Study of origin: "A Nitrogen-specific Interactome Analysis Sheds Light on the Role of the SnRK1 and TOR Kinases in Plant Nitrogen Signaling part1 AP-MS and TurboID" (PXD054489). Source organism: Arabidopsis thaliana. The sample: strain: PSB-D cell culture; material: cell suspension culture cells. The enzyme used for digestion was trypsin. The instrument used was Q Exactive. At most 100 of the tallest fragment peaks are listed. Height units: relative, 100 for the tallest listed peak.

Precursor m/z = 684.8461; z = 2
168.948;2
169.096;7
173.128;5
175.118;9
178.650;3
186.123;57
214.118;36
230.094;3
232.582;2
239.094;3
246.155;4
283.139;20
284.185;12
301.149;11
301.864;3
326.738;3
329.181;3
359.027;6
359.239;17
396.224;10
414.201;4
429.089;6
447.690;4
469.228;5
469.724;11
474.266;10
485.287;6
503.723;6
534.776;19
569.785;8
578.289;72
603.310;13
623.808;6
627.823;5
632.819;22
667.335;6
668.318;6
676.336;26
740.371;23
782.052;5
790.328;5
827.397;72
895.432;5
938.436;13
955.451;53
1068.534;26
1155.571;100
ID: NVSLQSHEDLAR - very high, 99%
Molecular formula: C56H93N19O21
Monoisotopic mass: 1367.6793 Da
Mass error: -1.2 ppm
Bonds covered: 11 of 11
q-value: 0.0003
Annotation:
175.118 → y1
186.123 → a2
214.118 → b2
246.155 → y2
283.139 → b3-H2O
301.149 → b3
329.181 → internal SLQ
359.239 → y3
396.224 → b4-H2O
414.201 → y7++
469.228 → y8-H2O++
469.724 → y8-NH3++
474.266 → y4
534.776 → y9++
569.785 → y10-NH3++
578.289 → y10++
603.310 → y5
627.823 → y11++
676.336 → prec-NH3++
740.371 → y6
827.397 → y7
895.432 → b8
938.436 → y8-NH3
955.451 → y8
1068.534 → y9
1155.571 → y10